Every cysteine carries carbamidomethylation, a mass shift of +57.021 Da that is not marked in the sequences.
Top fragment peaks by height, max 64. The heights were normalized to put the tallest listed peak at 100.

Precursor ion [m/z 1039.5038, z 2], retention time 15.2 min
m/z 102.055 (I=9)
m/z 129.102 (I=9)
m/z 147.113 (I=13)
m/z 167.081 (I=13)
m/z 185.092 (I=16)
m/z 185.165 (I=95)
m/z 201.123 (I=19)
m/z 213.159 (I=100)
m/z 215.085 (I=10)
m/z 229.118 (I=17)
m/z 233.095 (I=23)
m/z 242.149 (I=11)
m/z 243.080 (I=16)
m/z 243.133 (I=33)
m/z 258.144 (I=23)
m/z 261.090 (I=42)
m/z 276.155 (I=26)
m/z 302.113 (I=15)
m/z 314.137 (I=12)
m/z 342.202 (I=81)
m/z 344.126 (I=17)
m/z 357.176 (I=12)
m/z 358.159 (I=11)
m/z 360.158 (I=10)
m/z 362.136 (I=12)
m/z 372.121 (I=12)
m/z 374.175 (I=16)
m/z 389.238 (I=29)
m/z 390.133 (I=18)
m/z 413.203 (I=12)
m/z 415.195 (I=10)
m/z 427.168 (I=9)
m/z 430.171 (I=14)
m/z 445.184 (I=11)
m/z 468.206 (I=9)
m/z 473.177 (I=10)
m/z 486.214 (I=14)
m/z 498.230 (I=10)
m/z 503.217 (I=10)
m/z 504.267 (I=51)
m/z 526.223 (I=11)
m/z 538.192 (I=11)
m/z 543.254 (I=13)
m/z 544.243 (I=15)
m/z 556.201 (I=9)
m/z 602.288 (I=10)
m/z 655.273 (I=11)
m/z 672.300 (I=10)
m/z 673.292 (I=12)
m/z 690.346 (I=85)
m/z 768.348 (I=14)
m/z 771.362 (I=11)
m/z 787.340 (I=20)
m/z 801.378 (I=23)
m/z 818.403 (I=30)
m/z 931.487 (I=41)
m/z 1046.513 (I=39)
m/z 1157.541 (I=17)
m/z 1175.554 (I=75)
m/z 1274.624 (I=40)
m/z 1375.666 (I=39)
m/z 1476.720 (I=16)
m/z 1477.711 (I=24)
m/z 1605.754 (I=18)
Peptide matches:
* VLEMETTVEDLQWDIEK - 99%
Mods: none
Calculated mass: 2076.9925 Da
Mass error: +0.2 ppm
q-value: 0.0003
Order not shown by the fragments: V1-L2
Assignments:
mz,ion
102.055,Imm-E
129.102,y1-H2O
147.113,y1
185.165,a2
201.123,int(TV)
213.159,b2
229.118,int(VE)
233.095,int(EM-CO)
242.149,int(LQ)
243.080,int(EM-H2O)
243.133,int(LE)
258.144,y2-H2O
261.090,int(EM)
276.155,y2
302.113,int(WD)
342.202,b3
344.126,int(MET-H2O)
357.176,int(DLQ)
358.159,int(EDL)
362.136,int(MET)
372.121,int(EME-H2O)
374.175,int(LEM)
389.238,y3
390.133,int(EME)
415.195,int(WDI)
430.171,int(QWD)
503.217,int(LEME)
504.267,y4
543.254,int(DLQW)
544.243,int(WDIE)
602.288,b5
690.346,y5
801.378,y6-NH3
818.403,y6
931.487,y7
1046.513,y8
1157.541,y9-H2O
1175.554,y9
1274.624,y10
1375.666,y11
1476.720,y12
1477.711,y12 13C
1605.754,y13

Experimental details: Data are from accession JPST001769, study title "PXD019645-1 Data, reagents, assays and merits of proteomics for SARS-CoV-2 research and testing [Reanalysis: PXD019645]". The enzyme used for digestion was trypsin. MS instrument: Orbitrap Fusion Lumos.